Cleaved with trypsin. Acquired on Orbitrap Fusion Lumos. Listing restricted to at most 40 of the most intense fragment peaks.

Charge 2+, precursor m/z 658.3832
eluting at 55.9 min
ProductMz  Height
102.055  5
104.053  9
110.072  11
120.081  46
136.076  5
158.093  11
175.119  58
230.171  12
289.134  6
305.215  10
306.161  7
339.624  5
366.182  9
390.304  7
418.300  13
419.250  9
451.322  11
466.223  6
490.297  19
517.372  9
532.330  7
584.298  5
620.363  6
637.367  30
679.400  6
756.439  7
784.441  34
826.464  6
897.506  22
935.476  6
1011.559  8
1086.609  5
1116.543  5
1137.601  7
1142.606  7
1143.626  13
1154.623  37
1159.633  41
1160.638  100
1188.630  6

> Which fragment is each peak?
175.119 y1+; 306.161 y2+; 532.330 y4+; 679.400 y5+; 826.464 y6+; 490.297 b2+; 637.367 b3+; 784.441 b4+; 158.093 y1-NH3+; 289.134 y2-NH3+; 756.439 a4+; 366.182 internal AFF; 104.053 imm. M; 120.081 imm. F; 305.215 tag ion

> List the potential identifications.
1) (+304.21)-NAFFLLMR [almost certain]

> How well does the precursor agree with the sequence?
Referenced to the computed m/z of 658.3794, the error is +5.7 ppm.